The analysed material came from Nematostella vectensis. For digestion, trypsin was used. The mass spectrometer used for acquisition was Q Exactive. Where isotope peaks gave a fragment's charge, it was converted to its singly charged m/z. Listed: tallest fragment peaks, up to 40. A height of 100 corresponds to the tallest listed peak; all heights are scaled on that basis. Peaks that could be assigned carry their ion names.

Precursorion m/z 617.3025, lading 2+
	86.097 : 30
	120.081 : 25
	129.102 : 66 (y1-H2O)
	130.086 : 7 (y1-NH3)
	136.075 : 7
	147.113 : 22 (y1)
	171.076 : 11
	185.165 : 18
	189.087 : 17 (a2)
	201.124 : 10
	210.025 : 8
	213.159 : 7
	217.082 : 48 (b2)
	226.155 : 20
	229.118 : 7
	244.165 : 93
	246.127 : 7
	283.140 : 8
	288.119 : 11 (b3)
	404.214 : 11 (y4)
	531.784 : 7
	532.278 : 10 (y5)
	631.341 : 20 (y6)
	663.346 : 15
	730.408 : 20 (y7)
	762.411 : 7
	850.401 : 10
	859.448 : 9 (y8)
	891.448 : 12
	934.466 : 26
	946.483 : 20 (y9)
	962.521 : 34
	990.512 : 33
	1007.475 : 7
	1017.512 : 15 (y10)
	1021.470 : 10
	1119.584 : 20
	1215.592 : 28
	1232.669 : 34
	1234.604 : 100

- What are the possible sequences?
  TDASEVVQAGEK (confident)

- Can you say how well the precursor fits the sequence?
  Against the calculated m/z of 617.3015, the error is +1.6 ppm.